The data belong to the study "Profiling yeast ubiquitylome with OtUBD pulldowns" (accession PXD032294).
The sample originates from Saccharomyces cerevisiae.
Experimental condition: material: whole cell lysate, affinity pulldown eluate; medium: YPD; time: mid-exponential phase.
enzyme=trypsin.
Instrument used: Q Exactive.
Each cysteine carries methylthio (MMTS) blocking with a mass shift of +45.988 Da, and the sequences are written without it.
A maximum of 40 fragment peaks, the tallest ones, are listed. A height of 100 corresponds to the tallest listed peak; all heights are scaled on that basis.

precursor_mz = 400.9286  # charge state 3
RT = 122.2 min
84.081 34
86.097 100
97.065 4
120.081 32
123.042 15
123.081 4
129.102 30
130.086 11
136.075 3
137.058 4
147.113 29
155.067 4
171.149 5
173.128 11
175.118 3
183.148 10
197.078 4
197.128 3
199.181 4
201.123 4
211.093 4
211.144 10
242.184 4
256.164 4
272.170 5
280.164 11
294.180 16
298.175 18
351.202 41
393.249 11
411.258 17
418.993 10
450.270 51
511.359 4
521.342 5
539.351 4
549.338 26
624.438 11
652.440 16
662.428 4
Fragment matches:
147.113 → y1 +K
294.180 → y2 +F
351.202 → y3 +G
450.270 → y4 +V
549.338 → y5 +V
662.428 → y6 +L
242.184 → b2 +KI
539.351 → b5 +PIS
652.440 → b6 +L
129.102 → y1-18
130.086 → y1-17
521.342 → b5-18
511.359 → a5
173.128 → internal IS-28
183.148 → internal IP-28
201.123 → internal IS
211.144 → internal IP
256.164 → internal VVG
280.164 → internal PIS-18
298.175 → internal PIS
411.258 → internal IPIS
84.081 → imm. K-17
86.097 → imm. L/I
120.081 → imm. F
Assignment: KIPISLVVGFK
Confidence: very high
Modifications: none; Formula: C59H101N13O13; Theoretical neutral mass: 1199.7642 Da; Mass error: -0.2 ppm; Share of listed intensity explained: 84%; Backbone bonds with an ion: 7 of 10; Organism: Saccharomyces cerevisiae; Order not fixed by the main ion series: K1-I2, P3-S5